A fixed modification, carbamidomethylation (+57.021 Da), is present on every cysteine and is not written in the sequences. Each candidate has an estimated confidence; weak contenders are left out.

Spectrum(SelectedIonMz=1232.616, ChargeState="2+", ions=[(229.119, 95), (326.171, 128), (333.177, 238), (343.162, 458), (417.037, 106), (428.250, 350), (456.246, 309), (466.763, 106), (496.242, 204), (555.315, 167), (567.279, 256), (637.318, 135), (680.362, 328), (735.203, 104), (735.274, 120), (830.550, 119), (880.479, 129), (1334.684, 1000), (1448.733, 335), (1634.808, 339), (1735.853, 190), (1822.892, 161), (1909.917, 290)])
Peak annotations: 333.177 y3; 496.242 y4; 567.279 y5; 680.362 y6; 880.479 y8; 1334.684 y12; 1448.733 y13; 1634.808 y14; 1735.853 y15; 1822.892 y16; 1909.917 y17; 229.119 b2; 343.162 b3; 456.246 b4; 555.315 b5; 428.250 a4; 326.171 internal PLD
Suggested sequence: LDNIVSSTWNPLDESILAYGEK, 99%
Modified residues: none
Theoretical neutral mass: 2463.2169 Da
Matched intensity: 88%
Bonds covered: 14 of 21
Source protein: SIR4-interacting protein SIF2 (SIF2, P38262)
Taxon: Saccharomyces cerevisiae
Measured neutral mass: 2463.217 Da

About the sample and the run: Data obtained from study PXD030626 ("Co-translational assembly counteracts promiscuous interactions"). Organism: Saccharomyces cerevisiae. Conditions of this sample: material: affinity pull-down eluate. Digest: trypsin. The data come from Orbitrap Fusion Lumos. The peak lists were processed by MaxQuant, which moves fragments of known charge to their 1+ m/z.